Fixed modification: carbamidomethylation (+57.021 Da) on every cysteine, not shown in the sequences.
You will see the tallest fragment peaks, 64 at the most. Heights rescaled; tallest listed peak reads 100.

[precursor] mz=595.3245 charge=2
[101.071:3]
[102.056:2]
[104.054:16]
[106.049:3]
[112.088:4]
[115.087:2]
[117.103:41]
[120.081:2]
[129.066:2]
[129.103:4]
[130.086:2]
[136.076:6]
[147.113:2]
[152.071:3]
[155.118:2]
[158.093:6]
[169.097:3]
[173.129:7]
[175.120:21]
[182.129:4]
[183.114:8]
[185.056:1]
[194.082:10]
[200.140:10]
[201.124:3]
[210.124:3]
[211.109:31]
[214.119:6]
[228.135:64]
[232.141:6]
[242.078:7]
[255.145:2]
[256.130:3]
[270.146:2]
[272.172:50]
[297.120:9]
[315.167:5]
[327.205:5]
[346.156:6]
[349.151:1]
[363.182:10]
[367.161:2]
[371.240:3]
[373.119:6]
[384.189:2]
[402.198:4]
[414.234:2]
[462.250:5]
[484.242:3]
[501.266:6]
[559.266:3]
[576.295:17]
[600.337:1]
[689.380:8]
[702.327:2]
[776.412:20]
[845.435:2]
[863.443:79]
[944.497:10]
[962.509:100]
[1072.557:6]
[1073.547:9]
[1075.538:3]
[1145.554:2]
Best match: VQVSSINVMGR - almost certain
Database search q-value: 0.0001 | Source protein: DNA gyrase subunit A (gyrA, A0AA87NPH2) | Precursor neutral mass: 1188.634 Da | Order not shown by the fragments: V1-Q2
Annotated peaks: 101.071 (imm(Q)) | 104.054 (imm(M)) | 112.088 (imm(R-NH3)) | 158.093 (y1-NH3) | 173.129 (SI-CO internal) | 175.120 (y1) | 183.114 (SI-H2O internal) | 200.140 (a2) | 201.124 (SI internal) | 210.124 (b2-H2O) | 211.109 (b2-NH3) | 214.119 (NV internal) | 228.135 (b2) | 232.141 (y2) | 315.167 (QVS internal) | 327.205 (b3) | 346.156 (y3-NH3) | 363.182 (y3) | 402.198 (QVSS internal) | 414.234 (b4) | 462.250 (y4) | 484.242 (b5-NH3) | 501.266 (b5) | 559.266 (y5-NH3) | 576.295 (y5) | 689.380 (y6) | 776.412 (y7) | 845.435 (y8-H2O) | 863.443 (y8) | 944.497 (y9-H2O) | 962.509 (y9) | 1072.557 (y10-H2O) | 1073.547 (y10-NH3)

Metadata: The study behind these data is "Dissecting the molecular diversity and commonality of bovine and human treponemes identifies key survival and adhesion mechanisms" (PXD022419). Sample details: organism: Treponema sp. T19; material: cell pellet. Proteins were digested with trypsin. Which instrument? Q Exactive.